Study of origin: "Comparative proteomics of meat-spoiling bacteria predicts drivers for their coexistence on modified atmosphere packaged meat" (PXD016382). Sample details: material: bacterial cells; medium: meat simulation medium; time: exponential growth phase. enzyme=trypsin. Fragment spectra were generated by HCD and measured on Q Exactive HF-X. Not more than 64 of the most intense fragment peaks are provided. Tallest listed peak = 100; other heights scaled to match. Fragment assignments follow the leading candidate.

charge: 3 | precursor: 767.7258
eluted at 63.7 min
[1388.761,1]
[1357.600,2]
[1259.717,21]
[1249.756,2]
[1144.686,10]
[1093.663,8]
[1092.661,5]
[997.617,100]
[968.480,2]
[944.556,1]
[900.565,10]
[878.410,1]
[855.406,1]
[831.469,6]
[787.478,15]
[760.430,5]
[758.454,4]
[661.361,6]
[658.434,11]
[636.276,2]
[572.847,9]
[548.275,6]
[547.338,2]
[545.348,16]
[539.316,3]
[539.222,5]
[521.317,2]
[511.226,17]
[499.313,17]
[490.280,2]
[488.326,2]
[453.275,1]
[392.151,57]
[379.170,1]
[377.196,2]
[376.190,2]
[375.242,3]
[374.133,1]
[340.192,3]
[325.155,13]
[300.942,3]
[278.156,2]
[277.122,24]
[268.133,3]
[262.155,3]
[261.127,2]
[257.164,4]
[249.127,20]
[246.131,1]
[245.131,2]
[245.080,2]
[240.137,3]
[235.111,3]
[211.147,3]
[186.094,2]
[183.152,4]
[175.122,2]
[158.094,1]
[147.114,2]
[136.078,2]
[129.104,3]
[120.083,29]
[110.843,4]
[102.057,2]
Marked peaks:
147.114 → y1
548.275 → y5
661.361 → y6
760.430 → y7
831.469 → y8
944.556 → y9
855.406 → b7
968.480 → b8
129.104 → y1-18
102.057 → imm(E)
120.083 → imm(F)
136.078 → imm(Y)
ID: AKEFSYEIMEEIAVLSENAK
Chance of being right: 0.90
Lower-ranked matches: n/a
Formula: C102H161N23O35S | Precursor mass error: +13.4 ppm | Protein: YdbC family protein (CKN69_10895, A0A2R8A0P0) | Species: Carnobacterium divergens